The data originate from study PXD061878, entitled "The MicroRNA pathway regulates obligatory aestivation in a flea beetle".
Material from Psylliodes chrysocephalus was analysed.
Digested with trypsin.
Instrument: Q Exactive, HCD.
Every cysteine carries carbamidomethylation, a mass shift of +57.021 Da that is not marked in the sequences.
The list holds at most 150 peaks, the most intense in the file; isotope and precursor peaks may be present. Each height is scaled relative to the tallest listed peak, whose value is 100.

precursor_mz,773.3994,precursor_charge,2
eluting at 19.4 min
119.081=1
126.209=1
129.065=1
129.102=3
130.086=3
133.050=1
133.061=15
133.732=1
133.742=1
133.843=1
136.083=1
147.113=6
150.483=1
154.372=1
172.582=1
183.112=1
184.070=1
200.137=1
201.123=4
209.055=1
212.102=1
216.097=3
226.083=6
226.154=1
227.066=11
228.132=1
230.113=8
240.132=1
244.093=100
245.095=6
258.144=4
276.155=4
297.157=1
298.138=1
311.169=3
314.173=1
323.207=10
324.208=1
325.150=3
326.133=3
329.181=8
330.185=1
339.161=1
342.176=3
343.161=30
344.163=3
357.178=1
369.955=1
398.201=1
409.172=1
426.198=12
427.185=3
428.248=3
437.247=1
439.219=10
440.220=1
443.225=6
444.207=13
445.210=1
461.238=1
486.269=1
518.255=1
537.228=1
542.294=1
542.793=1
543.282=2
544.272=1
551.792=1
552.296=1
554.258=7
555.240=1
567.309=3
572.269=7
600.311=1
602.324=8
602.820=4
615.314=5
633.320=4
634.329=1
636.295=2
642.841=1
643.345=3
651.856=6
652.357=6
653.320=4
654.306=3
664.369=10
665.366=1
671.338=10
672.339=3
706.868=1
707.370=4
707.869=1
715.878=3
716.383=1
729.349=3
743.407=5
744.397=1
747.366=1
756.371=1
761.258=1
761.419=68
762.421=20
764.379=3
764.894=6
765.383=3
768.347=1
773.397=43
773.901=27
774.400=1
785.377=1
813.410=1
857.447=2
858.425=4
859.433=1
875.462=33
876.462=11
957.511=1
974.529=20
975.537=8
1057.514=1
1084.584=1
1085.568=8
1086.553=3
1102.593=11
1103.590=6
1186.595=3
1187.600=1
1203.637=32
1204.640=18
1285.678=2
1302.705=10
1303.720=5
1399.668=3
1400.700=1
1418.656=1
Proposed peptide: DQVTQVNPPKYEK
Estimated confidence: 99%
Mods: none; Chemical formula: C68H108N18O23; Theoretical neutral mass: 1544.7835 Da; Error: +0.5 ppm; Bond coverage: 12 of 12; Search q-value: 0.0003; Source protein: Myosin heavy chain, muscle (PSYICH_LOCUS1747, A0A9P0CBR1); Residues: 76-88; Observed mass: 1544.784 Da
Annotated peaks:
ion	m/z
y1	147.11
y2	276.16
y3	439.22
y4	567.31
y5	664.37
y6	761.42
y7	875.46
y8	974.53
y9	1102.59
y9^2	551.79
y10	1203.64
y10^2	602.32
y11	1302.71
y11^2	651.86
y12^2	715.88
b2	244.09
b3	343.16
b4	444.21
b5	572.27
b6	671.34
b7	785.38
b12	1399.67
y1-18	129.10
y1-17	130.09
y2-18	258.14
y6-18	743.41
y6-17	744.40
y7-18	857.45
y7-17	858.43
y8-17	957.51
y9-18	1084.58
y9-17	1085.57
y9-17^2	543.28
y10-17	1186.60
y11-17	1285.68
y11-18^2	642.84
y11-17^2	643.35
y12-17^2	707.37
b2-18	226.08
b2-17	227.07
b3-18	325.15
b3-17	326.13
b4-18	426.20
b4-17	427.19
b5-18	554.26
b5-17	555.24
b6-18	653.32
b6-17	654.31
b7-17	768.35
a2	216.10
a5	544.27
parent-17^2	764.89
parent^2	773.40
int(VT-18)	183.11
int(QV-28)	200.14
int(VT)	201.12
int(NP)	212.10
int(PK)	226.15
int(QV)	228.13
int(TQ)	230.11
int(VNP)	311.17
int(PPK)	323.21
int(QVT)	329.18
int(QVN)	342.18
int(VTQV)	428.25
int(NPPK)	437.25
int(TQVN)	443.23
int(PPKY)	486.27
int(PPKYE)	615.31
b2 iso1	245.10
int(PPK) iso1	324.21
int(QVT) iso1	330.19
b3 iso1	344.16
y3 iso1	440.22
b4 iso1	445.21
y9^2 iso1	552.30
y10^2 iso1	602.82
y11^2 iso1	652.36
y5 iso1	665.37
b6 iso1	672.34
y12-17^2 iso1	707.87
y12^2 iso1	716.38
y6 iso1	762.42
parent^2 iso1	773.90
parent^2 iso2	774.40
y7-17 iso1	859.43
y7 iso1	876.46
y8 iso1	975.54
y9 iso1	1103.59
y10-17 iso1	1187.60
y10 iso1	1204.64
y11 iso1	1303.72